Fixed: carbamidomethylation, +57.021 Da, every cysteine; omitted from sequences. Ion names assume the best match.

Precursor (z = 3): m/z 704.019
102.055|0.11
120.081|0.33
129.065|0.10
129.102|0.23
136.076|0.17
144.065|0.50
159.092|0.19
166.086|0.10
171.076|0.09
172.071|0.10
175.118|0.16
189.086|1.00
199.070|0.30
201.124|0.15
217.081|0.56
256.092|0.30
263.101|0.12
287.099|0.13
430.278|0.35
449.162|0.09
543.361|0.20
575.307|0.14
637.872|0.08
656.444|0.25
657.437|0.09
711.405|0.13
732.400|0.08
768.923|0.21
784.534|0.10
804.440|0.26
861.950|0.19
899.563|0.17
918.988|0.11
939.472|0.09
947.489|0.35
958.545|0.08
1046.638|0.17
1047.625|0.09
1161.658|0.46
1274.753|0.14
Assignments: 120.081: imm. F | 172.071: internal-GN | 175.118: y1 | 189.086: a2 | 199.070: b2-H2O | 217.081: b2 | 256.092: b3-H2O | 263.101: internal-DF | 287.099: internal-GND | 430.278: y4 | 449.162: internal-DADF | 543.361: y5 | 637.872: y11 2+ | 656.444: y6 | 711.405: y12 2+ | 768.923: y13 2+ | 784.534: y7 | 804.440: y14 2+ | 861.950: y15 2+ | 899.563: y8 | 918.988: y16 2+ | 947.489: y17 2+ | 1046.638: y9 | 1161.658: y10 | 1274.753: y11
Peptide call: DTGNDADFIDFDKLIAIAR (prob. 99%)
Mods: none | Theoretical neutral mass: 2109.0378 Da | Backbone bonds with an ion: 15 of 18 | Neutral mass: 2109.035 Da | Order taken from the database: D1-T2, A16-A18

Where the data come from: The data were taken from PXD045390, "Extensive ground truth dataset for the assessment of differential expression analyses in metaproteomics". Proteins were cut into peptides with trypsin. Spectra were acquired by HCD fragmentation; the instrument was Orbitrap Exploris 480.